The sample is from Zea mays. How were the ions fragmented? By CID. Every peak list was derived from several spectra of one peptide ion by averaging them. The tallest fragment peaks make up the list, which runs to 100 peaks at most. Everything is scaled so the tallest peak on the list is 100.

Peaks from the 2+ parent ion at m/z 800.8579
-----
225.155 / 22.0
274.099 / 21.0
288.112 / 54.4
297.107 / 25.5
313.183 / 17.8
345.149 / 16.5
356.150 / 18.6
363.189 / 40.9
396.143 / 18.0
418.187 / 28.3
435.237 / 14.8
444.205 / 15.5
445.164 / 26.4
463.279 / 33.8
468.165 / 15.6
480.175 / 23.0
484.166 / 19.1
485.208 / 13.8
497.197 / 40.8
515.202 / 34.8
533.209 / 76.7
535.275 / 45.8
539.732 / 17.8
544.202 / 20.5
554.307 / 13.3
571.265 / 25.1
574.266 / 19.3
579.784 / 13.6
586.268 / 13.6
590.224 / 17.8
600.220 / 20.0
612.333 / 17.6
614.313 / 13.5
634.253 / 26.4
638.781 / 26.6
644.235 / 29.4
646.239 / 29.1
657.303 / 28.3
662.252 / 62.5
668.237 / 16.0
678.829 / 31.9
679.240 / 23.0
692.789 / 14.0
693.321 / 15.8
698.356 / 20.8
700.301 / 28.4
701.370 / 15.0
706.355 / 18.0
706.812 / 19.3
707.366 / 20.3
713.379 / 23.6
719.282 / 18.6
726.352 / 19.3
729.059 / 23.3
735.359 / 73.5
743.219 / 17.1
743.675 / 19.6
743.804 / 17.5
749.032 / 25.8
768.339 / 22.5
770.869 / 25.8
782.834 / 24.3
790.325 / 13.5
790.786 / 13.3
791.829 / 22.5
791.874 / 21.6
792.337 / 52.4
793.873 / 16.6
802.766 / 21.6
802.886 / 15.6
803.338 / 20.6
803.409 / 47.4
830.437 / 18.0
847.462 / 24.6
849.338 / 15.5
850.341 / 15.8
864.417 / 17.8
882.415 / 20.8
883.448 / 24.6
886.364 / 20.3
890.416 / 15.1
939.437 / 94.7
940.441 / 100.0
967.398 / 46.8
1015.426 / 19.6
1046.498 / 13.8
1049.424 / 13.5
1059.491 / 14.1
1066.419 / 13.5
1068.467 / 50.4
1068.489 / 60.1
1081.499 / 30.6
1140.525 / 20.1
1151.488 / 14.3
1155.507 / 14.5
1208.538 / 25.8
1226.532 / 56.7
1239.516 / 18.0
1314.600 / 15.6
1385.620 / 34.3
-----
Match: TDASSAEGFEATATSR
Match probability: 0.99
Other contenders: none
PTMs: none
Matched intensity: 38%
Bonds covered: 9 of 15
Order not fixed by the main ion series: T1-D2, S5-A6, E10-A11, T12-A13, T14-R16
Ions assigned:
y(9) 13C 940.441
y(9) 939.437
b(6) 533.209
y(7) 735.359
b(7) 662.252
y(10) 1068.489
y(12) 1226.532
b(3) 288.112
parent-NH3^2 792.337
y(5) 535.275
y(3) 363.189
b(6)-H2O 515.202
b(7)-H2O 644.235
y(13)^2 657.303
a(7) 634.253
y(12)-H2O 1208.538
parent-H2O^2 791.874
int. DAS 274.099
y(8) 882.415
b(8) 719.282
y(8)-H2O 864.417
y(14)^2 692.789
b(11) 1066.419